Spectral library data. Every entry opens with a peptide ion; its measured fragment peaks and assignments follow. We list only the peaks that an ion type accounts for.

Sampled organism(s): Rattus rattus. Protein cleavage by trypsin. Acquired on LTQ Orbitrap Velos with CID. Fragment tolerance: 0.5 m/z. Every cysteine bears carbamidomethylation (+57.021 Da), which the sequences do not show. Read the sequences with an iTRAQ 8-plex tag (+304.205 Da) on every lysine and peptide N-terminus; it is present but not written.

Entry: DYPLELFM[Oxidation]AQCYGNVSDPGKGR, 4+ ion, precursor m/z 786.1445
409.99 (999) <y5++> / 420.39 (108) <b1+> /
461.74 (71) <b5++> / 467.53 (251) <y6++> /
511.02 (228) <y7++> / 560.61 (88) <y8++> /
583.38 (248) <b2+> / 584.40 (70) <b2+ M+1> /
605.39 (70) <y14+++> / 617.56 (91) <y9++> /
646.15 (448) <y10++> / 654.22 (87) <y15+++> /
665.57 (363) <b8++> / 727.68 (666) <y11++> /
793.56 (97) <b4+> / 798.75 (70) <y12-H2O++> /
807.76 (659) <y12++> / 818.65 (339) <y5+> /
819.64 (144) <y5+ M+1> / 845.37 (272) <b11++> /
871.87 (502) <y13++> / 907.36 (836) <y14++> /
922.60 (418) <b5+> / 923.65 (291) <b5+ M+1> /
980.89 (343) <y15++> / 1035.60 (556) <b6+> /
1036.70 (288) <b6+ M+1> / 1054.40 (150) <y16++> /
1061.90 (452) <b15++> / 1105.39 (342) <b16++> /
1162.96 (273) <b17++> / 1182.67 (170) <b7+> /
1183.76 (108) <b7+ M+1> / 1329.70 (77) <b8+> /
1400.73 (65) <b9+>
Assignment confidence: 0.99